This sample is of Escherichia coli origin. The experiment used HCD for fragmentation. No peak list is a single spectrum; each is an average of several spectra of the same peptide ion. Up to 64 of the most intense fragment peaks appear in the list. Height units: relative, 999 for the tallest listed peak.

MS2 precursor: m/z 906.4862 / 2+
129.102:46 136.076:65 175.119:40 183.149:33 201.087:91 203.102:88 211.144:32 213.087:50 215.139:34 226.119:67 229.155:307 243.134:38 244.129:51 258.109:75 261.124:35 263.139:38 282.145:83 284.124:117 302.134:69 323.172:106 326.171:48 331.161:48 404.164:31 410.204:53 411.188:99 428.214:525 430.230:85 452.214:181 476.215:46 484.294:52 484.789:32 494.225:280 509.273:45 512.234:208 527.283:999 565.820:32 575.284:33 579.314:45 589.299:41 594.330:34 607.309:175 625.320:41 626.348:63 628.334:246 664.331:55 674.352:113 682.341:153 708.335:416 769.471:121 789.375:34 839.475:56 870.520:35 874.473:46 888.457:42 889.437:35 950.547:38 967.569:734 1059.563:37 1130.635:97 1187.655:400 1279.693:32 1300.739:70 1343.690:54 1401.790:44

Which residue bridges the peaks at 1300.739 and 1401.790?
That is a gap of 101.051, so it matches threonine (T) (residue mass 101.048).

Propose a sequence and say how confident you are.
Q(-17.03)VAETIGYPTPNLAARK
Match probability: 99%

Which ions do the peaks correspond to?
y1-18 (129.102), immonium Y (136.076), b3 (282.145), int AET-18 (284.124), int AET (302.134), int PTPN (410.204), b4 (411.188), b5-18 (494.225), b5 (512.234), y10^2 (565.820), y11^2 (594.330), b6-18 (607.309), b6 (625.320), b7-18 (664.331), b7 (682.341), y7 (769.471), y8 (870.520), y9-17 (950.547), y9 (967.569), y10 (1130.635), y11 (1187.655), y12 (1300.739), y13 (1401.790)